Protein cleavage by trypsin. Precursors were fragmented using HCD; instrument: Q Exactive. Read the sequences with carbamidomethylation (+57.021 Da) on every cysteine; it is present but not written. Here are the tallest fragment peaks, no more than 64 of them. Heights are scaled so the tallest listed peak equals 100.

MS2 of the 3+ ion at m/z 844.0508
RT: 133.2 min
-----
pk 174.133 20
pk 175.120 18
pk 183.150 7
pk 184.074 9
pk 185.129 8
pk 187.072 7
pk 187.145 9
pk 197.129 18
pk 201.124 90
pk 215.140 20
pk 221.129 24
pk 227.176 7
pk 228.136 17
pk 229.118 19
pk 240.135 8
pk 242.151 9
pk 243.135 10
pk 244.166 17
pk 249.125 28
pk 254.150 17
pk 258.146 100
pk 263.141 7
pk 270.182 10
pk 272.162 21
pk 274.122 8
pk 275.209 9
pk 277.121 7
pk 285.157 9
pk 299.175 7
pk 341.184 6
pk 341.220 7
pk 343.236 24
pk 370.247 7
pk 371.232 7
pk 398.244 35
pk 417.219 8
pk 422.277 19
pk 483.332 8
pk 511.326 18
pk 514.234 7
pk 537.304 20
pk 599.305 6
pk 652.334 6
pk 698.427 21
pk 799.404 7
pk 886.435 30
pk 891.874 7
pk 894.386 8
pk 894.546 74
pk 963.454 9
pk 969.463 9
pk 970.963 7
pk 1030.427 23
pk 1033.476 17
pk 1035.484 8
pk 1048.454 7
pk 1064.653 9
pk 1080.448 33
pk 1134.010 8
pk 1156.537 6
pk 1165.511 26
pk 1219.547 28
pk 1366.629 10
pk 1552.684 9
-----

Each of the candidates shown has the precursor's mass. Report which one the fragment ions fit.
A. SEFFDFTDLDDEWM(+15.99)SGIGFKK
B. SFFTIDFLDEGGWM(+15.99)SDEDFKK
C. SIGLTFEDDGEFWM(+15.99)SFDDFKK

Selected: C, SIGLTFEDDGEFWM(+15.99)SFDDFKK.

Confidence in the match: high
Assigned peaks: {"258.146": "b3", "201.124": "b2", "1080.448": "y17++", "886.435": "y7", "1219.547": "y9", "1165.511": "y19++", "343.236": "a4", "272.162": "int GLT", "537.304": "y4", "422.277": "y3", "254.150": "int GLT-H2O", "1033.476": "y8", "1366.629": "y10", "275.209": "y2", "1552.684": "y12", "240.135": "b3-H2O", "891.874": "y14++", "1048.454": "y17-CH4SO++", "371.232": "b4", "799.404": "y6", "652.334": "y5"}